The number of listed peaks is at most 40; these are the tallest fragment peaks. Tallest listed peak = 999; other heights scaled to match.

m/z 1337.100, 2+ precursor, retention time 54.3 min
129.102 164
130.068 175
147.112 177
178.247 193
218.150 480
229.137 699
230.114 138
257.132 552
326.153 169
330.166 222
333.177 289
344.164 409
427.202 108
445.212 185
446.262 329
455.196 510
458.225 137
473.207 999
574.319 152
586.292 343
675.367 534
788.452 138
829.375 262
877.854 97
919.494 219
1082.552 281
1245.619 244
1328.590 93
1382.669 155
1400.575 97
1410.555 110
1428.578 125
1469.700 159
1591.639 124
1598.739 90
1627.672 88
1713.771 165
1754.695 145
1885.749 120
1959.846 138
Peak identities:
147.112: y1 +K
218.150: y2 +A
333.177: y3 +D
446.262: y4 +L
574.319: y5 +Q
675.367: y6 +T
788.452: y7 +I
919.494: y8 +M
1082.552: y9 +Y
1245.619: y10 +Y
1382.669: y11 +H
1469.700: y12 +S
1598.739: y13 +E
1713.771: y14 +D
1959.846: y16 +DM
257.132: b2 +[Delta:H(2)C(2)]-VM
344.164: b3 +S
473.207: b4 +E
586.292: b5 +L
829.375: b7 +QD
1428.578: b12
1591.639: b13 +Y
1754.695: b14 +Y
877.854: b14++
1885.749: b15 +M
129.102: y1-H2O
326.153: b3-H2O
455.196: b4-H2O
1410.555: b12-H2O
229.137: a2
445.212: a4
1400.575: a12
1328.590: precursor-NH3++
230.114: internal TQ
330.166: internal SEL
458.225: internal SELQ
First choice: [Delta:H(2)C(2)]-VMSELQDMDESHYYMITQLDAK
Reliability: 0.85
Also possible: something else (confidence 0.15)
PTMs: an acetaldehyde adduct on the N-terminus
Calculated mass: 2672.1808 Da
Matched intensity: 94%

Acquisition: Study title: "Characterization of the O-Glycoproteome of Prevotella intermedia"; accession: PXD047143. Sample source (organism): Prevotella intermedia ATCC 25611 = DSM 20706. Experimental condition: strain: ATCC 25611. Cleaved with trypsin. Instrument used: Orbitrap Fusion Lumos.